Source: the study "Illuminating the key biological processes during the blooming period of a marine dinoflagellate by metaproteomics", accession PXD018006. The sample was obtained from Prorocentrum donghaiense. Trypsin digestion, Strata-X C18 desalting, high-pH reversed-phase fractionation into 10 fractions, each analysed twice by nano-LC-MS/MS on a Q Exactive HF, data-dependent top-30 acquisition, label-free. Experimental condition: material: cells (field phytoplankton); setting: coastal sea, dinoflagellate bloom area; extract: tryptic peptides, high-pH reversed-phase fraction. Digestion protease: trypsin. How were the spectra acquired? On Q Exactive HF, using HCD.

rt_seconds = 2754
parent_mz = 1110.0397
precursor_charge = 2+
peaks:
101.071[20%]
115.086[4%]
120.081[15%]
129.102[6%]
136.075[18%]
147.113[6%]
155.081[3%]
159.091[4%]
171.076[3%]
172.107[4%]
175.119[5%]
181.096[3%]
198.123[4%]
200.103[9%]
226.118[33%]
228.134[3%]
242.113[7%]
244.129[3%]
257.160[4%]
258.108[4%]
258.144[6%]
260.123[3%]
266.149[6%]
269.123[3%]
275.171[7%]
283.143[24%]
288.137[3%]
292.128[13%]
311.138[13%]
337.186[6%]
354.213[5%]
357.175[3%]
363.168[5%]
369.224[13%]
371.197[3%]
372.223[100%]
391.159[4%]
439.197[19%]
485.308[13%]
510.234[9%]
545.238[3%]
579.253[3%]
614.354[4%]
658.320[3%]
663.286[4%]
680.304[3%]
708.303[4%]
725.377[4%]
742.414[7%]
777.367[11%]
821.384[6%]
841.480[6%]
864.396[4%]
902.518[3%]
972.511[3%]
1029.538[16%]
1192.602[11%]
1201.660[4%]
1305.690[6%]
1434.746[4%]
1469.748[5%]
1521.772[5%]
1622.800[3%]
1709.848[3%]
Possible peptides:
1. FYQASTSELYGMVQEIPQK (near certain)
PTMs: none; Chemical formula: C100H151N23O32S; Mass error: +1.5 ppm; Matched intensity: 80%; Cleavages seen: 17 of 18; Precursor neutral mass: 2218.065 Da; Order not fixed by the main ion series: F1-Y2
Matched peaks: 147.113 y1, 275.171 y2, 372.223 y3, 485.308 y4, 614.354 y5, 742.414 y6, 841.480 y7, 972.511 y8, 1029.538 y9, 1192.602 y10, 1305.690 y11, 1434.746 y12, 1521.772 y13, 1622.800 y14, 1709.848 y15, 311.138 b2, 439.197 b3, 510.234 b4, 129.102 y1-H2O, 257.160 y2-H2O, 258.144 y2-NH3, 354.213 y3-H2O, 725.377 y6-NH3, 579.253 b5-H2O, 680.304 b6-H2O, 283.143 a2, 172.107 int QA-CO, 198.123 int PQ-CO, 200.103 int QA, 226.118 int PQ, 228.134 int VQ, 242.113 int AST-H2O, 258.108 int QE, 260.123 int AST, 288.137 int GMV, 292.128 int YQ, 357.175 int VQE, 363.168 int YQA, 101.071 Q immonium, 120.081 F immonium, 136.075 Y immonium